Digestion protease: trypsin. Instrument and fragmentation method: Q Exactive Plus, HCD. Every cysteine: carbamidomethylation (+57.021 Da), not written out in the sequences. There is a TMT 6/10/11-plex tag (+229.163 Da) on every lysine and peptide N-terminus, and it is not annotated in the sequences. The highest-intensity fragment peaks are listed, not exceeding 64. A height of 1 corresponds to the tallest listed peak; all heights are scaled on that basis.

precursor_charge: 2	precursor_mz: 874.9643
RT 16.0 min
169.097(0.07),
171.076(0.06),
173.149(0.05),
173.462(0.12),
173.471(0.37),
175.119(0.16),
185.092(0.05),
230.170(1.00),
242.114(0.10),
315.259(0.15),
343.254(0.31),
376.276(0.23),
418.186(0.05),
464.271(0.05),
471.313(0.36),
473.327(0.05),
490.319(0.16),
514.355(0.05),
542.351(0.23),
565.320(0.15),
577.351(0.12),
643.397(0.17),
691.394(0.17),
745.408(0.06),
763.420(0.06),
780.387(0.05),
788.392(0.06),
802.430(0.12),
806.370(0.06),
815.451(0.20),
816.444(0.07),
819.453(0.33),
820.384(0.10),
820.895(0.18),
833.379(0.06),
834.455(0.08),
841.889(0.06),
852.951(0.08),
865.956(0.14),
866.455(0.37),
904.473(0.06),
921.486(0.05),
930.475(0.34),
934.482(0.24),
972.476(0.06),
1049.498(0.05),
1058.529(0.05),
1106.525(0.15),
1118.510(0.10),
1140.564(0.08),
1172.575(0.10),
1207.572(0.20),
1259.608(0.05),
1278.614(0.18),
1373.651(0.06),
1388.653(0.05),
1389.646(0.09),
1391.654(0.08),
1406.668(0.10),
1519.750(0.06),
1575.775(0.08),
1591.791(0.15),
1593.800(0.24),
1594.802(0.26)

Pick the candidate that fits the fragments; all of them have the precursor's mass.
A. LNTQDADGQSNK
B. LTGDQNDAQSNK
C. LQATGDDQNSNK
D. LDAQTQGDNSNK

C, which is LQATGDDQNSNK. Per candidate, the matched b and y ions number 8 for A, 8 for B, 21 for C and 10 for D.

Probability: 0.99
Fragment assignments: tag ion = 230.17 | precursor-NH3++ = 866.46 | b2+ = 471.31 | b7+ = 930.48 | y5+ = 819.45 | b1+ = 343.25 | y6+ = 934.48 | y1+ = 376.28 | b3+ = 542.35 | b6+ = 815.45 | y9+ = 1207.57 | y10+ = 1278.61 | b4+ = 643.40 | y4+ = 691.39 | y2+ = 490.32 | y8+ = 1106.53 | a1+ = 315.26 | precursor-H2O++ = 865.96 | y3+ = 577.35 | y5-NH3+ = 802.43 | b9+ = 1172.58 | y11+ = 1406.67 | y11-NH3+ = 1389.65 | b11+ = 1373.65 | a3+ = 514.36 | y7+ = 1049.50 | b8+ = 1058.53 | y11-H2O+ = 1388.65 | b10+ = 1259.61